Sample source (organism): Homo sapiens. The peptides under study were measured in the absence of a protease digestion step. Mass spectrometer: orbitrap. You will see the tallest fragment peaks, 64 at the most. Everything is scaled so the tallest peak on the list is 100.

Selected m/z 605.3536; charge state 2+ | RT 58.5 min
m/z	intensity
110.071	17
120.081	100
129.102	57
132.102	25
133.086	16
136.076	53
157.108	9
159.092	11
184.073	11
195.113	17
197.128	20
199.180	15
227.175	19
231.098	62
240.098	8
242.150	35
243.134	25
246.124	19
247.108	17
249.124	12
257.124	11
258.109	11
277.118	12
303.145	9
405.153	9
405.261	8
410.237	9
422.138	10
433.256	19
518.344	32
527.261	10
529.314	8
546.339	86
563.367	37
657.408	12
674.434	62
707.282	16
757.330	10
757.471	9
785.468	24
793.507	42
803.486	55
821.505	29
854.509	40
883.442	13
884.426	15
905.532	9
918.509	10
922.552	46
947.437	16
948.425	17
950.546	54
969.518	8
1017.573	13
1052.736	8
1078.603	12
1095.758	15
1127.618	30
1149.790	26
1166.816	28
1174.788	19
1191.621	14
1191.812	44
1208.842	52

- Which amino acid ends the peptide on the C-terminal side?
  Leucine or isoleucine, i.e. L/I.

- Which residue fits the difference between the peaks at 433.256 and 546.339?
  The gap is 113.083, which matches leucine or isoleucine (L/I), residue mass 113.084.

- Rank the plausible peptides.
  RYLLKFEQI
Certainty: almost certain, 99%
Alternatives: nothing close

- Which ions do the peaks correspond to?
  y1 = 132.102, b3 = 433.256, b4 = 546.339, b5 = 674.434, b6 = 821.505, b7 = 950.546, b8 = 1078.603, y2-H2O = 242.150, y2-NH3 = 243.134, b2-NH3 = 303.145, b4-NH3 = 529.314, b5-NH3 = 657.408, b6-H2O = 803.486, a3 = 405.261, a4 = 518.344, a6 = 793.507, a7 = 922.552, imm F = 120.081, imm Y = 136.076

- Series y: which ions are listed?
  y1.